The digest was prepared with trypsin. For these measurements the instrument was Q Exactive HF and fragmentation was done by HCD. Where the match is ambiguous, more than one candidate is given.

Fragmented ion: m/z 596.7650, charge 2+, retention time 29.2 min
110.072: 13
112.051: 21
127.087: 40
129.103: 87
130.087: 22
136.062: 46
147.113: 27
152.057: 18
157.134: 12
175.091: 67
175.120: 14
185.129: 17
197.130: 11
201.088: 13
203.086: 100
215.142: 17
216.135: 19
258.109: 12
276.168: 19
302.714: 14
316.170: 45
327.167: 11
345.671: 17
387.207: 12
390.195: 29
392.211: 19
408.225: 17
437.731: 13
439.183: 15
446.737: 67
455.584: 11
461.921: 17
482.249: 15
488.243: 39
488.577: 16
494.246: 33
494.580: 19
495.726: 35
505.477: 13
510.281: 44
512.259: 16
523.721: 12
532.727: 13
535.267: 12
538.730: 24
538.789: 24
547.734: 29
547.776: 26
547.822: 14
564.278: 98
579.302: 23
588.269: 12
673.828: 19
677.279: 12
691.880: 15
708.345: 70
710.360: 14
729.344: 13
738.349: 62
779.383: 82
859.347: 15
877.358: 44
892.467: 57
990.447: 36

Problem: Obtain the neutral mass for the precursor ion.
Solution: That works out to 1191.515 Da: (m/z − 1.00728) × 2.

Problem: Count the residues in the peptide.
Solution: It has 10 residues.

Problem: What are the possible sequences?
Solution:
1. AMLAES(+79.97)PHTR (very strong, 99%)

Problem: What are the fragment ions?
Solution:
- y1, 175.120
- y2, 276.168
- y4, 510.281
- y5, 677.279
- y7, 877.358
- y7(2+), 439.183
- y8, 990.447
- y8(2+), 495.726
- b2, 203.086
- b3, 316.170
- b4, 387.207
- y5-H3PO4, 579.302
- y6-H3PO4, 708.345
- y7-H3PO4, 779.383
- y7-H2O, 859.347
- y7-H3PO4(2+), 390.195
- y8-H3PO4, 892.467
- y8-H3PO4(2+), 446.737
- y9-H3PO4(2+), 512.259
- a2, 175.091
- p-H3PO4(2+), 547.776
- int LA-CO, 157.134
- int LA, 185.129
- int AE, 201.088
- imm(H), 110.072

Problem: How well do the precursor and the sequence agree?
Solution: A theoretical m/z of 596.7627 puts the error at +3.9 ppm.

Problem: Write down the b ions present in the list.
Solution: b2, b3 and b4.

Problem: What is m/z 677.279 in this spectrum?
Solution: m/z 677.279: y5, the last 5 residues (SPHTR), charge 1+.

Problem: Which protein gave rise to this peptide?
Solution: C2 calcium-dependent domain-containing protein 4C (C2CD4C, Q8TF44), residues 151 to 160.